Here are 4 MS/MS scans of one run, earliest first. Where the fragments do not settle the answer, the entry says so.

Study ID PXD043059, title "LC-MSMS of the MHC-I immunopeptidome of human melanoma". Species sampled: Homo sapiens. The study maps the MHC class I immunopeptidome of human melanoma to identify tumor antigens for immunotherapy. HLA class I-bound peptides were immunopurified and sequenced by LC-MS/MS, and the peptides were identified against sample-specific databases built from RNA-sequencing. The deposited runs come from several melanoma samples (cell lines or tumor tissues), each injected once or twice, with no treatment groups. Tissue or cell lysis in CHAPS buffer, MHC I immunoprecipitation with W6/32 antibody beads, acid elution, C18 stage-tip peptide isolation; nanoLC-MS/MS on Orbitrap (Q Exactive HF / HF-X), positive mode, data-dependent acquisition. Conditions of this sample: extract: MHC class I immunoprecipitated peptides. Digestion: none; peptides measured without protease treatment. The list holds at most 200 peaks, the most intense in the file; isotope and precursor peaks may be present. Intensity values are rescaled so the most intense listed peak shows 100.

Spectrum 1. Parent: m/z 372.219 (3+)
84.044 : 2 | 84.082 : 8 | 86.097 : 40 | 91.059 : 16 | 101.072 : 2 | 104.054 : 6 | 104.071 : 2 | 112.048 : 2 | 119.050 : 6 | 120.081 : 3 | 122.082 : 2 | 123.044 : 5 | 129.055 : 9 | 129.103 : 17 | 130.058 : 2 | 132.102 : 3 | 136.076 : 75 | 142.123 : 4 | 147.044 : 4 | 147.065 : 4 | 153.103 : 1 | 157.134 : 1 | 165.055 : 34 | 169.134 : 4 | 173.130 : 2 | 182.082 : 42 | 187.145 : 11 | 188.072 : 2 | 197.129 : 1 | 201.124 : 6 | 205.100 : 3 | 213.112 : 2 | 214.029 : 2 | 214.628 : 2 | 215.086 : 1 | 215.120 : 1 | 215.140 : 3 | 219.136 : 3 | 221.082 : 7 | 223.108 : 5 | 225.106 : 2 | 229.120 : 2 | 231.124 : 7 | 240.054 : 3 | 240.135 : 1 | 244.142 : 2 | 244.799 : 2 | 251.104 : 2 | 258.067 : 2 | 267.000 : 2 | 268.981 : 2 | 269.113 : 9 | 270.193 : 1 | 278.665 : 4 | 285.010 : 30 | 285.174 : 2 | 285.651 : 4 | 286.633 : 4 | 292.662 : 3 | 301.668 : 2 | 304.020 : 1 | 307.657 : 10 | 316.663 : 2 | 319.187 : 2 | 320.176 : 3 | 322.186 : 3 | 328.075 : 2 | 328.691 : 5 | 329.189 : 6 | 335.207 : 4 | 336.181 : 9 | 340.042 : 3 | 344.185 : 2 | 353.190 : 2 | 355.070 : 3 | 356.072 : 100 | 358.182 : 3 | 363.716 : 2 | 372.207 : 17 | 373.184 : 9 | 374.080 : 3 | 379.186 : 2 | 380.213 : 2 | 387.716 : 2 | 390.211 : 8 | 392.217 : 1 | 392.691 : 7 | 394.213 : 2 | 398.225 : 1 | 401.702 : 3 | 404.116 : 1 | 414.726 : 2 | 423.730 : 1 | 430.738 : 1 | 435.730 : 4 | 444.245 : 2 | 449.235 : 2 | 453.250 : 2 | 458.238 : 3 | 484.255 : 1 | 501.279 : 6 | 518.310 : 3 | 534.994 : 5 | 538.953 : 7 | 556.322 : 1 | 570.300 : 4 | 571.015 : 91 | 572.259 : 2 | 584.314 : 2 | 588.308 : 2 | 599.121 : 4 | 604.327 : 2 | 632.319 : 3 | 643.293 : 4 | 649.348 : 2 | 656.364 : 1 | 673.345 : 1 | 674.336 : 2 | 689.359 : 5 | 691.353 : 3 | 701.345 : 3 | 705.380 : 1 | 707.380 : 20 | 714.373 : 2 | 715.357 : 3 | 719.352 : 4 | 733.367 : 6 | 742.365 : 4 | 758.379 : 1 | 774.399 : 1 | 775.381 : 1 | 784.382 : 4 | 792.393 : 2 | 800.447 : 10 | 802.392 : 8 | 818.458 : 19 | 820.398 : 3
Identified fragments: 132.102 [y1], 187.145 [y3++], 320.176 [b2], 229.120 [b3++], 572.259 [b4], 286.633 [b4++], 643.293 [b5], 742.365 [b6], 435.730 [b7++], 714.373 [a6], 84.082 [imm K-NH3], 86.097 [imm L/I], 136.076 [imm Y]
Interpretation: YRHDAVKIL (0.70); else none of these (0.30)

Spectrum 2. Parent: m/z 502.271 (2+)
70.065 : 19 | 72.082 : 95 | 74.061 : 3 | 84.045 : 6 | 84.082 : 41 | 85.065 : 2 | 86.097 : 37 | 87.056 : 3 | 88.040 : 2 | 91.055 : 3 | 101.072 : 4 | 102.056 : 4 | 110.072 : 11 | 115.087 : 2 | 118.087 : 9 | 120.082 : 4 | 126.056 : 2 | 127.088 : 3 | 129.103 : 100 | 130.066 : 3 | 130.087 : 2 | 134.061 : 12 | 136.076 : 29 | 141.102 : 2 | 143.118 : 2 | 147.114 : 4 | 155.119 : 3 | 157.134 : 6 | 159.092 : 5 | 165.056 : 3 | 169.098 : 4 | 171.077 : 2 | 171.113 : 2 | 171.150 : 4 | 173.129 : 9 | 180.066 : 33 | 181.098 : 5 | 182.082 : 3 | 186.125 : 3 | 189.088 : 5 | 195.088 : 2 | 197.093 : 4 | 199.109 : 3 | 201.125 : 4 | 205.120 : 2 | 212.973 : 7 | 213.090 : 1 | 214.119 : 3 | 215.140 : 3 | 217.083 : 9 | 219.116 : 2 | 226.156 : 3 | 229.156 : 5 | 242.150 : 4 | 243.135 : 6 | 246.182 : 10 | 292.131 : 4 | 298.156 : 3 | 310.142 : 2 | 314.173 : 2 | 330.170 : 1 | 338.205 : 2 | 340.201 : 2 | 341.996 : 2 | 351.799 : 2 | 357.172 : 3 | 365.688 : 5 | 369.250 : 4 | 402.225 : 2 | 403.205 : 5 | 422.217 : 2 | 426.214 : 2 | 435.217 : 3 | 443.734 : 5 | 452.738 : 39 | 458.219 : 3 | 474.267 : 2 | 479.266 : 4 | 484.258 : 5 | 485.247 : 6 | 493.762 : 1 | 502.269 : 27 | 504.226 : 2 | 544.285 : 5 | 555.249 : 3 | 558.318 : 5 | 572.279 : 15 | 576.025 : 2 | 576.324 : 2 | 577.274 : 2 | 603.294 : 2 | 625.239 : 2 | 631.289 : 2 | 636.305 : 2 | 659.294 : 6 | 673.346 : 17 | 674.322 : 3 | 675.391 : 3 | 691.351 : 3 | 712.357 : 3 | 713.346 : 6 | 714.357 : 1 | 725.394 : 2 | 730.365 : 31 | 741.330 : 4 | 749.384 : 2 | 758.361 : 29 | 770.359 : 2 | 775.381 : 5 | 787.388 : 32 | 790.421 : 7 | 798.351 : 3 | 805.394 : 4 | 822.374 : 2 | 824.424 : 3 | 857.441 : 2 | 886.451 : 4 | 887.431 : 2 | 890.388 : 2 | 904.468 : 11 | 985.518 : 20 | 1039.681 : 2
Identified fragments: 118.087 [y1], 246.182 [y2], 675.391 [y5], 338.205 [y5++], 790.421 [y6], 904.468 [y7], 452.738 [y7++], 214.119 [b2], 485.247 [b4], 572.279 [b5], 758.361 [b6], 886.451 [b7], 443.734 [b7++], 229.156 [y2-NH3], 887.431 [y7-NH3], 197.093 [b2-NH3], 555.249 [b5-NH3], 741.330 [b6-NH3], 435.217 [b7-NH3++], 186.125 [a2], 544.285 [a5], 730.365 [a6], 493.762 [precursor-NH3++], 502.269 [precursor++], 558.318 [int(RSWK)], 72.082 [imm V], 84.082 [imm K-NH3], 87.056 [imm N], 88.040 [imm D], 159.092 [imm W]
Interpretation: VNDRSWKV (0.95)
Formula: C44H70N14O13
Taxon: Homo sapiens

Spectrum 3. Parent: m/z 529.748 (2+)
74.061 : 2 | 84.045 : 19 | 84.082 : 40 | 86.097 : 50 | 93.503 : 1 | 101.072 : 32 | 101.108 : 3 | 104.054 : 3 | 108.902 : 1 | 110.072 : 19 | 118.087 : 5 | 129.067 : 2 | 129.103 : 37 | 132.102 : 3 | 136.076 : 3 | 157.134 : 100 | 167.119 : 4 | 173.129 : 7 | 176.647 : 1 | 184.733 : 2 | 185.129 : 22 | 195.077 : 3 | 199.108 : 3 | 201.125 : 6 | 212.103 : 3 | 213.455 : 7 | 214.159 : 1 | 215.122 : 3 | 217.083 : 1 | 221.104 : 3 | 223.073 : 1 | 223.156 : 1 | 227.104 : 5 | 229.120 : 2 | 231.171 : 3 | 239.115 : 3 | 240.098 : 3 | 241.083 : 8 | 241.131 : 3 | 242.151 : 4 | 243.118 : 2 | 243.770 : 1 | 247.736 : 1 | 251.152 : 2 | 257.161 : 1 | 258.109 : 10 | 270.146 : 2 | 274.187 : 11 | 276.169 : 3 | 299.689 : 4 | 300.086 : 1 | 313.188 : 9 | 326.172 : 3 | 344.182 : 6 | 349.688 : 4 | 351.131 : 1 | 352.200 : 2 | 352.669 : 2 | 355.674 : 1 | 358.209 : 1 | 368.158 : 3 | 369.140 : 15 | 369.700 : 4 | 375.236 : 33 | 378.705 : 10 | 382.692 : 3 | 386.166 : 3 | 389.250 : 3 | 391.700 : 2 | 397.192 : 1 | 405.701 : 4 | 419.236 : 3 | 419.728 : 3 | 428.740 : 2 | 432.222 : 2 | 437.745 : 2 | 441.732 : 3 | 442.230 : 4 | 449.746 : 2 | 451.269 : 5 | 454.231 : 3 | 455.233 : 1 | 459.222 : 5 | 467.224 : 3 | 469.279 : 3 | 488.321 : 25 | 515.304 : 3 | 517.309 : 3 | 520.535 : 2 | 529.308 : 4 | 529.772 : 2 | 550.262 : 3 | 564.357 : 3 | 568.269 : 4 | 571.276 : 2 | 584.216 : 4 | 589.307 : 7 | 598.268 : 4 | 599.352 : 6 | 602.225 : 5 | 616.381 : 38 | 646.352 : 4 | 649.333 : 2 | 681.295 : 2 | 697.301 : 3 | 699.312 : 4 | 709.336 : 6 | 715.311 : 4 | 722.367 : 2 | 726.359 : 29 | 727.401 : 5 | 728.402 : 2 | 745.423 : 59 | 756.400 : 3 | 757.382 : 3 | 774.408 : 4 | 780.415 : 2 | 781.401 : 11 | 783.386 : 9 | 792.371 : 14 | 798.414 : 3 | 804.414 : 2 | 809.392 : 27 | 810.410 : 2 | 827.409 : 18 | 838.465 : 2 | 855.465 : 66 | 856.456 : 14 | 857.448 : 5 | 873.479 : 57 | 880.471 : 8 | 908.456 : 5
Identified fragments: no ion series assigned
Interpretation: none found

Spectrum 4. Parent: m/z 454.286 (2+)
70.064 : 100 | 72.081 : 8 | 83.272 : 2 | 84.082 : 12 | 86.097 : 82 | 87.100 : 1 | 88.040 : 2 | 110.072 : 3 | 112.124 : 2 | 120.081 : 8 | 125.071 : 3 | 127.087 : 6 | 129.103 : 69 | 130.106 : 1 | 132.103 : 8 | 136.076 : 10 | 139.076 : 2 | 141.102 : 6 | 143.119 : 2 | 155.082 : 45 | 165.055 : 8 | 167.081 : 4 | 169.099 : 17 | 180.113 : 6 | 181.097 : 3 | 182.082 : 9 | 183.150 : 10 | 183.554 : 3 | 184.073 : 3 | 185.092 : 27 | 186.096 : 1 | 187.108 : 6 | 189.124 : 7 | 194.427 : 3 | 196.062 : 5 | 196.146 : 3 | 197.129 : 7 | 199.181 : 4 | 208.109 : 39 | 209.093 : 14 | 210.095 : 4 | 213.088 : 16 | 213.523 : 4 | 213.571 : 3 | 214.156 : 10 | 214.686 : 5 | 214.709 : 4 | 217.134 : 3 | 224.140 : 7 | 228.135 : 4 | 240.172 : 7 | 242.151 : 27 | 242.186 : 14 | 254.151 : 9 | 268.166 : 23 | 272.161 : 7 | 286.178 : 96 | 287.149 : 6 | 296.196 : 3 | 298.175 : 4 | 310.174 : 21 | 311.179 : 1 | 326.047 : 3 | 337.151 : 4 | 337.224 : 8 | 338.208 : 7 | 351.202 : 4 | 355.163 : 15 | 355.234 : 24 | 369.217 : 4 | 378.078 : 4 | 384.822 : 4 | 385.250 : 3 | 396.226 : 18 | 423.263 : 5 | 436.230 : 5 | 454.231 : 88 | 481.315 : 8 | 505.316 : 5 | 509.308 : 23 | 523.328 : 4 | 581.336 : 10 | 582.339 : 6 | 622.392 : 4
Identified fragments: 132.103 [y1], 189.124 [y2], 286.178 [y3], 385.250 [y4], 242.151 [b2], 355.234 [b3], 523.328 [b5], 622.392 [b6], 268.166 [y3-H2O], 224.140 [b2-H2O], 337.224 [b3-H2O], 338.208 [b3-NH3], 505.316 [b5-H2O], 214.156 [a2], 127.087 [int(PG-CO)], 141.102 [int(PA-CO)], 155.082 [int(PG)], 169.099 [int(PA)], 197.129 [int(VP)], 254.151 [int(VPG)], 70.064 [imm P], 72.081 [imm V], 86.097 [imm L/I], 87.100 [imm L/I isotope]
Interpretation: QLIPAVPGI (0.95)
Formula: C43H74N10O11
Taxon: Homo sapiens